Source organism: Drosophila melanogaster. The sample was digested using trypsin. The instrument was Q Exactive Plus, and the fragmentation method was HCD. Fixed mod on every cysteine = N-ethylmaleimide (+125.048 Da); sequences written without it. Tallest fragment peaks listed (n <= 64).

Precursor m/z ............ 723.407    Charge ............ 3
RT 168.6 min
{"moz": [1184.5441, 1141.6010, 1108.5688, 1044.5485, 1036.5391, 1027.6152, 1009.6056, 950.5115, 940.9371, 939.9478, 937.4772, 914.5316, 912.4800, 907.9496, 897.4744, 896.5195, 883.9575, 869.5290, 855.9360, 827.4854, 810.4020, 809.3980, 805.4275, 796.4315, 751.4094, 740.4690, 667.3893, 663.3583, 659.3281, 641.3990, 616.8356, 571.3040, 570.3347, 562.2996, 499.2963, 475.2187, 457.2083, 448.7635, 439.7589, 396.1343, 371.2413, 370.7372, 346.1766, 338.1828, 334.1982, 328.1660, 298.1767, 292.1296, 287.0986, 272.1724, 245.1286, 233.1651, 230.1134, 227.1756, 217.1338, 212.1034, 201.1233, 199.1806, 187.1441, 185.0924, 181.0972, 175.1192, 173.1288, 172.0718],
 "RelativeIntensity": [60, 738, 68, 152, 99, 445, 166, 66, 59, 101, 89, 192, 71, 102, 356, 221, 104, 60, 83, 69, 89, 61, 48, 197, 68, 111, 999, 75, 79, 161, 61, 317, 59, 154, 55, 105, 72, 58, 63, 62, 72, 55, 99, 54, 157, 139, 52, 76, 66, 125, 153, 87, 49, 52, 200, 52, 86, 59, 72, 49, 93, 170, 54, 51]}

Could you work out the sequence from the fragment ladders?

The 3+ precursor at m/z 723.407 corresponds to a neutral mass of 2167.199 Da.

With water plus a proton (19.018) as the starting point, the y ladder from the C-terminus reads:
y1 175.1192: +156.1014 = R
y2 272.1724: +97.0532 = P
y3 371.2413: +99.0689 = V
y4 499.2963: +128.0550 = Q
y5 570.3347: +71.0384 = A
y6 667.3893: +97.0546 = P
y7 796.4315: +129.0422 = E
y8 897.4744: +101.0429 = T
y9 1044.5485: +147.0741 = F
y10 1141.6010: +97.0525 = P
MH+ - last y ion: 1026.61 = a gap that this step does not resolve

b series, read from the N-terminus, beginning at a proton (1.007):
b ion 641.3990: +640.3917 = a gap that this step does not resolve
b ion 740.4690: +99.0700 = V
b ion 914.5316: +174.0626 = tentatively S + S
b ion 1027.6152: +113.0836 = L/I

Sequence with mass gaps: <gap 640.3917>V<gap 174.0626>LPFTEPAQVPR. Leu and Ile weigh the same, so both are written L.

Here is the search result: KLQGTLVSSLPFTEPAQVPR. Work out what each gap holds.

KLQGTL accounts for the 640.3917 gap (calc. 640.391).
SS accounts for the 174.0626 gap (calc. 174.064).
Total: 2167.200 Da calculated, 2167.199 Da from the precursor.

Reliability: 0.99
Fragment matches: y1 +R at 175.1192, y2 +P at 272.1724, y3 +V at 371.2413, y4 +Q at 499.2963, y5 +A at 570.3347, y6 +P at 667.3893, y6 2+ at 334.1982, y7 +E at 796.4315, y8 +T at 897.4744, y9 +F at 1044.5485, y10 +P at 1141.6010, y10 2+ at 571.3040, b6 at 641.3990, b7 +V at 740.4690, b7 2+ at 370.7372, b9 +SS at 914.5316, b10 +L at 1027.6152, y10-H2O 2+ at 562.2996, b9-H2O at 896.5195, b9-H2O 2+ at 448.7635, b10-H2O at 1009.6056, internal-SL-CO at 173.1288, internal-SL at 201.1233, internal-PF-CO at 217.1338, internal-PF at 245.1286, internal-SLP at 298.1767, internal-PFT-H2O at 328.1660, internal-PFT at 346.1766, internal-PFTE at 475.2187